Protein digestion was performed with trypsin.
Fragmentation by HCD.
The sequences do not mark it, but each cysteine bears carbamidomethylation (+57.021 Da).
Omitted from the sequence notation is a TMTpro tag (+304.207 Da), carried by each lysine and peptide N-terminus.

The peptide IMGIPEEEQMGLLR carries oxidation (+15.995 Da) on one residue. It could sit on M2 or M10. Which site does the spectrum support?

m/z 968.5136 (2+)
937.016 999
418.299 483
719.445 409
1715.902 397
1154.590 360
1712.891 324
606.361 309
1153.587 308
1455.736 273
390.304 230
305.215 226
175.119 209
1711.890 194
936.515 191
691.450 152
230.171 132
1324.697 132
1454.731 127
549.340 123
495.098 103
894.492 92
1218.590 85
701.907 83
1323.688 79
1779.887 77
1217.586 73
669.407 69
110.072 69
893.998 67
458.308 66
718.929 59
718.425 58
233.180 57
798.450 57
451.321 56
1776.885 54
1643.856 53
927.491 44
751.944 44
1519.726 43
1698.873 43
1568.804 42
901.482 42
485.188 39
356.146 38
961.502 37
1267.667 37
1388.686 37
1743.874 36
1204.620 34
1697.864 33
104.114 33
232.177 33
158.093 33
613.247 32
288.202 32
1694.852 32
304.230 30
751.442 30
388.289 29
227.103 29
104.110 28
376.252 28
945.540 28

IMGIPEEEQM(+15.99)GLLR, with M10 as the site. What is seen for b2 at 549.340, b3 at 606.361 and b4 at 719.445 fits M10 and does not fit M2.

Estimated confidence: very strong
Annotation: 175.119 y1, 288.202 y2, 458.308 y4, 1217.586 y10, 418.299 b1, 549.340 b2, 606.361 b3, 719.445 b4, 945.540 b6, 158.093 y1-NH3, 669.407 y6-CH4SO, 798.450 y7-CH4SO, 927.491 y8-CH4SO, 1153.587 y10-CH4SO, 1323.688 y12-CH4SO, 1454.731 y13-CH4SO, 390.304 a1, 691.450 a4, 936.515 precursor-CH4SO(2+), 356.146 internal PEE, 485.188 internal PEEE, 613.247 internal PEEEQ, 305.215 tag ion, 1154.590 y10-CH4SO M+1, 1218.590 y10 M+1